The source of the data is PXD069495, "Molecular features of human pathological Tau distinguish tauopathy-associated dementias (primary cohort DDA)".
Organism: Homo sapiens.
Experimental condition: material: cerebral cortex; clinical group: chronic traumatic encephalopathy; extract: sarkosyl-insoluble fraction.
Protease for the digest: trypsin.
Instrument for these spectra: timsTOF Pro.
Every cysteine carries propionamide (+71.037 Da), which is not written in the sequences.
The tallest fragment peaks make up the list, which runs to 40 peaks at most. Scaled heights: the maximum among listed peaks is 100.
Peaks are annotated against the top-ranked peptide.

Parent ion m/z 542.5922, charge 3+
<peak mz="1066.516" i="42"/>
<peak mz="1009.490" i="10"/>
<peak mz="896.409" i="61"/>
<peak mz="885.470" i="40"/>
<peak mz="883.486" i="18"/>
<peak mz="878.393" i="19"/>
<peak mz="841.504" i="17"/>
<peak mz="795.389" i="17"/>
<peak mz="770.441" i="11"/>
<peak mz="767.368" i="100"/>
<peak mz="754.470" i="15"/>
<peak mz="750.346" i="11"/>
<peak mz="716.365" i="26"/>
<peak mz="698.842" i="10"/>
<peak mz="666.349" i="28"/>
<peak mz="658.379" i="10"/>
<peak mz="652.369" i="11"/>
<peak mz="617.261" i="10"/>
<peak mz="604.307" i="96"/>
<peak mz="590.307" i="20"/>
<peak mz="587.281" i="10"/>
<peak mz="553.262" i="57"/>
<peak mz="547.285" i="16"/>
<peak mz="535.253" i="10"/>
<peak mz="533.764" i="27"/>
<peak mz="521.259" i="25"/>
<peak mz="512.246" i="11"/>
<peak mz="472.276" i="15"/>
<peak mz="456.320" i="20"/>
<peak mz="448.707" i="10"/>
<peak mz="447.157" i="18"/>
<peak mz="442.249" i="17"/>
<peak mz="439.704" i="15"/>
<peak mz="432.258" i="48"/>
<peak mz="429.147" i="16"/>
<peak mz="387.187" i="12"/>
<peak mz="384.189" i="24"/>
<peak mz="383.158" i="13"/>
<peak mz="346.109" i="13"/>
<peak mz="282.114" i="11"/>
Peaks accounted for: {"y3 +KER": 432.258, "y4 +D": 547.285, "y5 +G": 604.307, "y6 +Y": 767.368, "y6^2+": 384.189, "y7 +E": 896.409, "y7^2+": 448.707, "y8 +I": 1009.490, "y9 +G": 1066.516, "y9^2+": 533.764, "y10^2+ +L": 590.307, "b3 +[+27.9949]-AMD": 346.109, "b4 +T": 447.157, "b6 +LG": 617.261, "y5-NH3": 587.281, "y6-NH3": 750.346, "y7-H2O": 878.393, "y7-H2O^2+": 439.704, "b4-H2O": 429.147, "int. DTLG": 387.187}
Call: [+27.9949]-AMDTLGIEYGDKER
Conf.: strong, 90%
Error: +8.9 ppm
Intensity explained: 60%
Cleavages seen: 9 of 13
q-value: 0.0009
Source protein: Guanine nucleotide-binding protein G(o) subunit alpha (GNAO1, P09471)
Residues: 87-100
Taxon: Homo sapiens
Precursor neutral mass: 1624.755 Da
Residues whose order the peaks leave open: A1-D3, K12-R14